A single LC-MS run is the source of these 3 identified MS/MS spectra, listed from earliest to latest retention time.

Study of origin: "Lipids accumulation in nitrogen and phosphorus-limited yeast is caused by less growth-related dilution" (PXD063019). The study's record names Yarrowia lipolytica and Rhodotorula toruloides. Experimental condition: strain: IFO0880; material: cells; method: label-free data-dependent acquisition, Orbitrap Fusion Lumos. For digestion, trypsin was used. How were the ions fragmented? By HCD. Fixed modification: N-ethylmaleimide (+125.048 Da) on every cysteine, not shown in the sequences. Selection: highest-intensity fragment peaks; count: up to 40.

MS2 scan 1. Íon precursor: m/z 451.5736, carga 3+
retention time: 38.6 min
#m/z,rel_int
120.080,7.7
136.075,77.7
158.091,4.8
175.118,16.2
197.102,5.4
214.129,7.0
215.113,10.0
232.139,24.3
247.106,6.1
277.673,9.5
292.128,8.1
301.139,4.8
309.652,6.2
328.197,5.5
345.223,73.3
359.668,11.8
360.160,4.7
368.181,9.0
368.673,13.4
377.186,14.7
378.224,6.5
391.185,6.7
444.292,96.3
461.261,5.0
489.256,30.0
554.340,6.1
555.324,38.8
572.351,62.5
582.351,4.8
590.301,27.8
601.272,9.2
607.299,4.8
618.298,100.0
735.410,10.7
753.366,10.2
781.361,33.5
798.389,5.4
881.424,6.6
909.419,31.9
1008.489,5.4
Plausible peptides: {"GRFQEYQVIGR": 0.99}
Formula: C60H93N19O17 | Calculated mass: 1351.6997 Da | Observed mass: 1351.699 Da | Stretches of unproven order: G1-R2, F3-Q4
Ion assignments:
- 120.08: immonium F
- 136.08: immonium Y
- 158.09: y1-NH3
- 175.12: y1
- 197.10: b2-NH3
- 214.13: b2
- 215.11: y2-NH3
- 232.14: y2
- 292.13: int. YQ
- 301.14: b5-NH3²⁺
- 309.65: b5²⁺
- 328.20: y3-NH3
- 345.22: y3
- 391.19: b6²⁺
- 444.29: y4
- 461.26: a4
- 489.26: b4
- 555.32: y5-NH3
- 572.35: y5
- 590.30: a5
- 601.27: b5-NH3
- 618.30: b5
- 735.41: y6
- 753.37: a6
- 781.36: b6
- 881.42: a7
- 909.42: b7
- 1008.49: b8

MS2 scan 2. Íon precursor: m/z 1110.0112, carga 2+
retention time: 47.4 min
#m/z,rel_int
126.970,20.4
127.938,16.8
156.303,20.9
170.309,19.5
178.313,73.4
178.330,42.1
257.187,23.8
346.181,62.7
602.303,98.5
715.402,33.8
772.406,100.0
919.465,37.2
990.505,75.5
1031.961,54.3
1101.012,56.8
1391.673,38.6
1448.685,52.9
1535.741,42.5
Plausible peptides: {"VGGGGGGGGQSGGGTADAFGLGGAAGGGR": 0.90}
Formula: C88H139N33O35 | Calculated mass: 2218.0111 Da | Observed mass: 2218.008 Da | Stretches of unproven order: V1-G2, G3-Q10, G13-D17, G20-L21, G22-A25, G26-R29
Ion assignments:
- 346.18: y4
- 602.30: y8
- 772.41: y10
- 919.47: y11
- 990.51: y12
- 1031.96: y27²⁺
- 1101.01: precursor-H2O²⁺
- 1391.67: y17
- 1448.69: y18
- 1535.74: y19

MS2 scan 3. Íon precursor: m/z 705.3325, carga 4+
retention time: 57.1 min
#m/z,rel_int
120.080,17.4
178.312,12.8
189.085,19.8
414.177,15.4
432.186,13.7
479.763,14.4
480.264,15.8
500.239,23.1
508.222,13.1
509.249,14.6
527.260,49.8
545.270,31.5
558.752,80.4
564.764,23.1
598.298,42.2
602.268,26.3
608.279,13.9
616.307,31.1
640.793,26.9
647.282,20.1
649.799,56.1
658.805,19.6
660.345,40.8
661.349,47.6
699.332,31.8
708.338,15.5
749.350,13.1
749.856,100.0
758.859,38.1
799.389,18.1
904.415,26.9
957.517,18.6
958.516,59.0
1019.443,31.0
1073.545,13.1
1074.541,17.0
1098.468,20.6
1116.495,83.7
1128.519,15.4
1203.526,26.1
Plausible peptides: {"TNHFGHTGYISTVTVSPDGSLCASGGK": 0.90}
Formula: C121H184N34O42S | Calculated mass: 2817.3028 Da | Observed mass: 2817.301 Da | Stretches of unproven order: T1-Y9, G19-L21, C22-K27
Ion assignments:
- 120.08: immonium F
- 189.09: int. ST
- 508.22: b9²⁺
- 558.75: y11²⁺
- 564.76: b10²⁺
- 602.27: y12²⁺
- 608.28: b11²⁺
- 647.28: y6
- 649.80: b12-H2O²⁺
- 658.81: b12²⁺
- 699.33: b13-H2O²⁺
- 708.34: b13²⁺
- 749.86: b14-H2O²⁺
- 758.86: b14²⁺
- 799.39: b15-H2O²⁺
- 904.42: y9
- 1019.44: y10
- 1116.50: y11
- 1128.52: b10
- 1203.53: y12